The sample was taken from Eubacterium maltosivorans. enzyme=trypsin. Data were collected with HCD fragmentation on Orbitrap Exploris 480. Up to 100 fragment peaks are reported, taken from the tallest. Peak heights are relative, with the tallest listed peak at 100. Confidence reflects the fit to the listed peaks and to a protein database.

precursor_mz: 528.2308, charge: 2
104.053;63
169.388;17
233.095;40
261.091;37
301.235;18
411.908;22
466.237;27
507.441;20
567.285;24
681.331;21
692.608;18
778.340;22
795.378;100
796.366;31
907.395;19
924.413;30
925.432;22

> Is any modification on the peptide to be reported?
Modifications to report: none.

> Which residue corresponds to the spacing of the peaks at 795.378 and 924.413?
Peak-to-peak difference 129.035; matches glutamate (E), residue mass 129.043.

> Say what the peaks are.
104.05 is imm(M) | 233.10 is a(2) | 261.09 is b(2) | 466.24 is y(4) | 567.29 is y(5) | 681.33 is y(6) | 778.34 is y(7)-NH3 | 795.38 is y(7) | 907.40 is y(8)-NH3 | 924.41 is y(8)

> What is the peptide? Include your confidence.
1. MENNTFGSR - 0.99

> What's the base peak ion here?
That's y(7) at m/z 795.378, in other words the last 7 residues (NNTFGSR), charge 1+.

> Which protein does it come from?
Helix-turn-helix domain-containing protein (CPZ25_018555, A0A4P9CC36), residues 17 to 25.

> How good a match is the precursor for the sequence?
theoretical_mz=528.2324; error=-3.0 ppm.